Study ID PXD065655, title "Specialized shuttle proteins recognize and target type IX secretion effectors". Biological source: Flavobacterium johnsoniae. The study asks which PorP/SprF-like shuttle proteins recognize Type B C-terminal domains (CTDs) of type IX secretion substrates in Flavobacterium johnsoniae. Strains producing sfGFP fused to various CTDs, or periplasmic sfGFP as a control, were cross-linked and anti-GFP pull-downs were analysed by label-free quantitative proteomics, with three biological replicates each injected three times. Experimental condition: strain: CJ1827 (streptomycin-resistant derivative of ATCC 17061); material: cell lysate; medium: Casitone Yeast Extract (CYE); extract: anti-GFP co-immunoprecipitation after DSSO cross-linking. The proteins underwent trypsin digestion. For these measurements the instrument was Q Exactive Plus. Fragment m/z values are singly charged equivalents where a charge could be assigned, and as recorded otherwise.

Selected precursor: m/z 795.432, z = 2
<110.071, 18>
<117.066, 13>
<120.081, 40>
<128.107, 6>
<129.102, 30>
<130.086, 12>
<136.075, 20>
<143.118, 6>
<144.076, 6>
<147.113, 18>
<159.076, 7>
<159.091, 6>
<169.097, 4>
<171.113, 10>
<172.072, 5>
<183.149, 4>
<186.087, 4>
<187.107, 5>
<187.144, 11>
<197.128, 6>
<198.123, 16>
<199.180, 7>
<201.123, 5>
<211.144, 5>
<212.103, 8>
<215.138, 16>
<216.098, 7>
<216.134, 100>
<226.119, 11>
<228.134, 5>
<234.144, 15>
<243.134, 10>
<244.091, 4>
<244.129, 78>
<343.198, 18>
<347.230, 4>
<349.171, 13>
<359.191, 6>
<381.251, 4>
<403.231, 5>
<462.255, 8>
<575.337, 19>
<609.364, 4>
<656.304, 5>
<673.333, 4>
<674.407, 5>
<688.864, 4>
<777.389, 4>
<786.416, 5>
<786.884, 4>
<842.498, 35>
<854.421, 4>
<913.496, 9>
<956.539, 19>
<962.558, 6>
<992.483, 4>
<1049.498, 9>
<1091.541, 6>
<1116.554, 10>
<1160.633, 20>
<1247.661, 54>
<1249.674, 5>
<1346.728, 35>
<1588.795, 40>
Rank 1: [Carbamidomethyl]-SVVSGFNPAVLIDSK
ID confidence: likely, 70%
Peak labels: 117.066 = a_1 | 120.081 = Imm-F | 129.102 = y_1-H2O | 130.086 = y_1-NH3 | 143.118 = internal AV-CO | 147.113 = y_1 | 169.097 = internal PA | 171.113 = internal AV | 187.107 = internal VS | 212.103 = internal NP | 216.134 = a_2 | 226.119 = b_2-H2O | 234.144 = y_2 | 244.129 = b_2 | 343.198 = b_3 | 349.171 = y_3 | 381.251 = internal PAVL | 462.255 = y_4 | 575.337 = y_5 | 674.407 = y_6 | 786.416 = p-H2O²⁺ | 842.498 = y_8 | 956.539 = y_9 | 1160.633 = y_11 | 1247.661 = y_12 | 1346.728 = y_13